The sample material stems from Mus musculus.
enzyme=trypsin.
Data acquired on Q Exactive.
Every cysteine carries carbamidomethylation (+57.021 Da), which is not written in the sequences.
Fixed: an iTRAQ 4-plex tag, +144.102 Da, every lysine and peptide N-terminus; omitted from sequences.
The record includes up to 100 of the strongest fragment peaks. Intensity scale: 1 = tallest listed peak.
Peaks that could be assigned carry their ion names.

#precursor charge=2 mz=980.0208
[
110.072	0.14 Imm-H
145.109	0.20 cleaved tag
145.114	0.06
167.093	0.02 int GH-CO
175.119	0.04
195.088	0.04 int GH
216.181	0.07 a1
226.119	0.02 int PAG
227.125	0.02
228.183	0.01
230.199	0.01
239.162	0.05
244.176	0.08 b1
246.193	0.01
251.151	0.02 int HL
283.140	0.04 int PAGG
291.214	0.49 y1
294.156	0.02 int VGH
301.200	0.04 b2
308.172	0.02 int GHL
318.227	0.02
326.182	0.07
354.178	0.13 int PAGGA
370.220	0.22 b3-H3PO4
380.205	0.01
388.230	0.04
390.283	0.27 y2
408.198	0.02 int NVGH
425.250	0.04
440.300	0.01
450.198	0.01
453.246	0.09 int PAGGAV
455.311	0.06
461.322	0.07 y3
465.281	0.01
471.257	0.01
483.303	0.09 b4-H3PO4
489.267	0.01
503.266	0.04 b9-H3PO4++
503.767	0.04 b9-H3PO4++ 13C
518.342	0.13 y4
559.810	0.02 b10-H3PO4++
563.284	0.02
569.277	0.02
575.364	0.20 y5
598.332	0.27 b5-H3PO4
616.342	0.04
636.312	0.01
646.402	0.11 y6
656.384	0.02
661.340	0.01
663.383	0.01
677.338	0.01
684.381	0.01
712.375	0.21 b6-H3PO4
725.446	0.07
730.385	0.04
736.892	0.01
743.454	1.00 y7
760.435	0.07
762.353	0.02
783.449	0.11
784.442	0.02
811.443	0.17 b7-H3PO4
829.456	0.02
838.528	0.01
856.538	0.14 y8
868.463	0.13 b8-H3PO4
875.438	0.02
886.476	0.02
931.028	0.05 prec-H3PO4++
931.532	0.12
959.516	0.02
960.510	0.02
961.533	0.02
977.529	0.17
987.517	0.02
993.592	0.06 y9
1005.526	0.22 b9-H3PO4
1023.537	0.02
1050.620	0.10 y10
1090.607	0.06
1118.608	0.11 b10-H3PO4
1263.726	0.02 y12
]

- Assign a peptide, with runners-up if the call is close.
  VGS[Phospho]LDNVGHLPAGGAVK
Confidence: 0.99